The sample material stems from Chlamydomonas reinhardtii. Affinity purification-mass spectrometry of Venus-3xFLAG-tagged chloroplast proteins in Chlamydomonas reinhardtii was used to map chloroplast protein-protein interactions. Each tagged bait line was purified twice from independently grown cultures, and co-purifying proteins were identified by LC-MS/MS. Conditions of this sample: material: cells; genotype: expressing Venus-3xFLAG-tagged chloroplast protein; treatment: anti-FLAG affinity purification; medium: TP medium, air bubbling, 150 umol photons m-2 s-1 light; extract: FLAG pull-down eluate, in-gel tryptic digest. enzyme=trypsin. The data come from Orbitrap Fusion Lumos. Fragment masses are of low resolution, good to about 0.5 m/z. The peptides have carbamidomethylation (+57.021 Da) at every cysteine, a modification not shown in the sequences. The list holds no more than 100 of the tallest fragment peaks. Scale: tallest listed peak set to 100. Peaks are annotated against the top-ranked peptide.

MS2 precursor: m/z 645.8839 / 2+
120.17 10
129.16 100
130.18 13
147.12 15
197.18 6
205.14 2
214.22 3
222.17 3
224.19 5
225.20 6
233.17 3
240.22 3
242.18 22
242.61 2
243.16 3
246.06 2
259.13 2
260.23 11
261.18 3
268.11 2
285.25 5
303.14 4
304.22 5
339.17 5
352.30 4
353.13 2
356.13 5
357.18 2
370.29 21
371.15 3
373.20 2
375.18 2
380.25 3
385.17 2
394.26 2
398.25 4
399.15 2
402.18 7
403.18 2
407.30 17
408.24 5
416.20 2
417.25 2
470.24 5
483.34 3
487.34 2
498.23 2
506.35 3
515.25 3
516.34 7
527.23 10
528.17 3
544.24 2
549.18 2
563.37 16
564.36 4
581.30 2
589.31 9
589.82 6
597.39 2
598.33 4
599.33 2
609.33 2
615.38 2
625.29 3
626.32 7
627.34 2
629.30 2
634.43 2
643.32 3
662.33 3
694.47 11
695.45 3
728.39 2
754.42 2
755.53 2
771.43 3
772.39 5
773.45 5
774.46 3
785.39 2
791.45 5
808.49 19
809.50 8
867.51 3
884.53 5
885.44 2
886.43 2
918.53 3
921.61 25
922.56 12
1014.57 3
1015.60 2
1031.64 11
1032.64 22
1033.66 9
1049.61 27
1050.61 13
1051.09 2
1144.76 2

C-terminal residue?
K = lysine.

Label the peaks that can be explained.
m/z 147.12: y1 +K
m/z 260.23: y2 +L
m/z 407.30: y3 +F
m/z 506.35: y4 +V
m/z 563.37: y5 +G
m/z 694.47: y6 +M
m/z 808.49: y7 +N
m/z 921.61: y8 +L
m/z 1049.61: y9 +Q
m/z 589.31: y10^2+ +K
m/z 242.18: b2 +LK
m/z 370.29: b3 +Q
m/z 483.34: b4 +L
m/z 597.39: b5 +N
m/z 728.39: b6 +M
m/z 884.53: b8 +GV
m/z 1031.64: b9 +F
m/z 1144.76: b10 +L
m/z 129.16: y1-18
m/z 791.45: y7-17
m/z 1032.64: y9-17
m/z 224.19: b2-18
m/z 225.20: b2-17
m/z 352.30: b3-18
m/z 867.51: b8-17
m/z 1014.57: b9-17
m/z 214.22: a2
m/z 120.17: imm. F
m/z 371.15: b3 M+1
m/z 408.24: y3 M+1
m/z 564.36: y5 M+1
m/z 695.45: y6 M+1
m/z 809.50: y7 M+1
m/z 885.44: b8 M+1
m/z 922.56: y8 M+1
m/z 1015.60: b9-17 M+1
m/z 1033.66: y9-17 M+1
m/z 1050.61: y9 M+1

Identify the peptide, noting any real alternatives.
LKQLNMGVFLK
Chance of being right: 99%

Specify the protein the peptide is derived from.
60S ribosomal protein L7 (CHLRE_12g537800v5, A0A2K3D598), residues 105 to 115.

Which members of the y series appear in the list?
y1, y2, y3, y4, y5, y6, y7, y8, y9 and y10.